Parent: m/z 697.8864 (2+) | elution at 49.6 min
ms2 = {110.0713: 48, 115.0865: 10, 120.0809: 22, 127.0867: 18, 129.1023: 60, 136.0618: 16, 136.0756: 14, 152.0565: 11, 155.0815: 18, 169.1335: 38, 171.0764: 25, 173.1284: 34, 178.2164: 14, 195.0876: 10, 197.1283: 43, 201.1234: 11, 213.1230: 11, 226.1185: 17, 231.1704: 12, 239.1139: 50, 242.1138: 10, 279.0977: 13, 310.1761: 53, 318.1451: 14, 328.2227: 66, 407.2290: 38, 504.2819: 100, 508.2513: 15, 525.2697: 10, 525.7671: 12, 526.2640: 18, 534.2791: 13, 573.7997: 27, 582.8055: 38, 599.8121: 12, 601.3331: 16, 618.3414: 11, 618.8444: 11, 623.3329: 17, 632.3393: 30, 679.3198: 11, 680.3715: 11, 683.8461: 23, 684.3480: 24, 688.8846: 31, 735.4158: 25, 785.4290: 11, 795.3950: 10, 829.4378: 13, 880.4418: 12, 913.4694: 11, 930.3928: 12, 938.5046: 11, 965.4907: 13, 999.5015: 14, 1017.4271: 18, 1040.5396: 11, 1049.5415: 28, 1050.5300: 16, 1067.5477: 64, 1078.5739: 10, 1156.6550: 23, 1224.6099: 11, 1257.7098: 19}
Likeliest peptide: HTSSLKVANEPVL - confident, 99%
PTMs: none | Molecular formula: C61H103N17O20 | Monoisotopic mass: 1393.7565 Da | Error: +1.2 ppm | Intensity explained: 40% | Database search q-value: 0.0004 | From protein: Delta-1-pyrroline-5-carboxylate dehydrogenase, mitochondrial (ALDH4A1, P30038) | Neutral mass: 1393.758 Da
Identified fragments: 110.0713 = immonium H, 231.1704 = y2, 239.1139 = b2, 328.2227 = y3, 508.2513 = b5-H2O, 525.2697 = b10-H2O++, 525.7671 = b10-NH3++, 526.2640 = b5, 534.2791 = b10++, 573.7997 = b11-H2O++, 582.8055 = b11++, 623.3329 = b12-H2O++, 632.3393 = b12++, 688.8846 = precursor-H2O++, 735.4158 = b7-H2O, 938.5046 = b9, 1049.5415 = b10-H2O, 1050.5300 = b10-NH3, 1067.5477 = b10, 1156.6550 = y11, 1257.7098 = y12

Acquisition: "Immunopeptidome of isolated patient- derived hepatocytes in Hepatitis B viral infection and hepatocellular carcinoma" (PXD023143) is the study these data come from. The material is from Homo sapiens. Conditions of this sample: extract: HLA-I bound peptides (immunoprecipitation). Sample preparation did not include digestion with a protease. Instrument: Orbitrap Fusion Lumos (fragmentation by HCD).